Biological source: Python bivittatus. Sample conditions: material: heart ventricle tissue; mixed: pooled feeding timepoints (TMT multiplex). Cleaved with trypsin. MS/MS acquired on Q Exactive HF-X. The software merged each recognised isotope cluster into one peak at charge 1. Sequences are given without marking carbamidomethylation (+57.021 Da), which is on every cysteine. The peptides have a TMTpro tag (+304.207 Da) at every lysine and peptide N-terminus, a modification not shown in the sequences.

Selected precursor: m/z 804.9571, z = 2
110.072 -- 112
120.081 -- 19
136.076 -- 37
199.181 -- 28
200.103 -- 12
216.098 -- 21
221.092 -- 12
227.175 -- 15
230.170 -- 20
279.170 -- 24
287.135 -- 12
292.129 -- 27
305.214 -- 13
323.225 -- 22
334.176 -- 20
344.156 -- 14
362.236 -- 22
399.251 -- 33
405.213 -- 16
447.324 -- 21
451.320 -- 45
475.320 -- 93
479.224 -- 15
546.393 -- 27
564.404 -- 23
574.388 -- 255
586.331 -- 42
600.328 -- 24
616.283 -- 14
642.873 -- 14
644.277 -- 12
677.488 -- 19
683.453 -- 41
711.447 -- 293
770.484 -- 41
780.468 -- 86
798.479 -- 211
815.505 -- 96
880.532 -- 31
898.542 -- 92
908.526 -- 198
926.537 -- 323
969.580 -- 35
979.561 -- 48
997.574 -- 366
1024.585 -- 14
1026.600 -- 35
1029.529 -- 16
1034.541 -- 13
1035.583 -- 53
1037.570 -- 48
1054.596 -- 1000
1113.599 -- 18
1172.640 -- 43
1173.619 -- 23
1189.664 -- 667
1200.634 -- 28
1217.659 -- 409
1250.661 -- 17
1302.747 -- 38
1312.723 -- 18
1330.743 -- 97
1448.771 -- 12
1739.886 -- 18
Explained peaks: y2 +LF 279.170, b1 +G 362.236, b2 +L 475.320, b3 +V 574.388, b4 +H 711.447, b5 +S 798.479, b6 +Q 926.537, b7 +A 997.574, b8 +G 1054.596, b9 +Y 1217.659, b10 +L 1330.743, b5-H2O 780.468, b6-H2O 908.526, b7-H2O 979.561, b8-NH3 1037.570, b9-NH3 1200.634, b9-H2O(2+) 600.328, b10-H2O 1312.723, a2 447.324, a3 546.393, a4 683.453, a5 770.484, a6 898.542, a7 969.580, a8 1026.600, a9 1189.664, a10 1302.747, int. LL-CO 199.181, int. QA 200.103, int. SQ 216.098, int. GY 221.092, int. LL 227.175, int. SQA 287.135, int. AGY 292.129, int. GYL 334.176, int. SQAG 344.156, int. AGYL 405.213, immonium H 110.072, immonium F 120.081, immonium Y 136.076, tag ion 305.214
Putative peptide: GLVHSQAGYLLF (confidence 0.99)
Precursor mass error: +0.0 ppm | Share of listed intensity explained: 89% | Protein match: Acetyl-coenzyme A synthetase (LOC103052928, A0A9F5MVD7) | Protein positions: 292-303 | Taxon: Python bivittatus | Neutral mass: 1607.900 Da